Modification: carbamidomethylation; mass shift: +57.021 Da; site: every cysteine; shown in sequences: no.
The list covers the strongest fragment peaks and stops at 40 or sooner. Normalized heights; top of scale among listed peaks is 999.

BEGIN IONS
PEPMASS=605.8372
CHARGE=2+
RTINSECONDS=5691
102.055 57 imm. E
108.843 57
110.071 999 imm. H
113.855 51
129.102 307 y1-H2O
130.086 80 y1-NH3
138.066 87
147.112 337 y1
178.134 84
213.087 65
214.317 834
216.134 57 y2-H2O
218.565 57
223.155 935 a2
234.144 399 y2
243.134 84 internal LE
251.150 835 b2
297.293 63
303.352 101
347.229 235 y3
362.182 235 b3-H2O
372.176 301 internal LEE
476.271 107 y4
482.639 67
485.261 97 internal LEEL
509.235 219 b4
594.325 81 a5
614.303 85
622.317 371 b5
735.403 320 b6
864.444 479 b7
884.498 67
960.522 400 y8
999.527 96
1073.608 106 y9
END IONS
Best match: HLEELIELSK (prob. 99%)
Mods: none
Elemental formula: C54H91N13O18
Explained intensity: 80%
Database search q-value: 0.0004
Observed mass: 1209.660 Da

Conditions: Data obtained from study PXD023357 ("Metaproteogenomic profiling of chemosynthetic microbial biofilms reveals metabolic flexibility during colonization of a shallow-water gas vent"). Sample details: organism: microbial mat metagenome (Epsilon- and Gammaproteobacteria); material: filamentous microbial biofilm; setting: shallow-water marine gas vent, about 3 m depth; extract: total protein, Laemmli buffer and urea, in-gel trypsin digest; method: label-free nanoLC-MS/MS, C18, Q Exactive HF, data-dependent acquisition. The protein sample was treated with trypsin for digestion.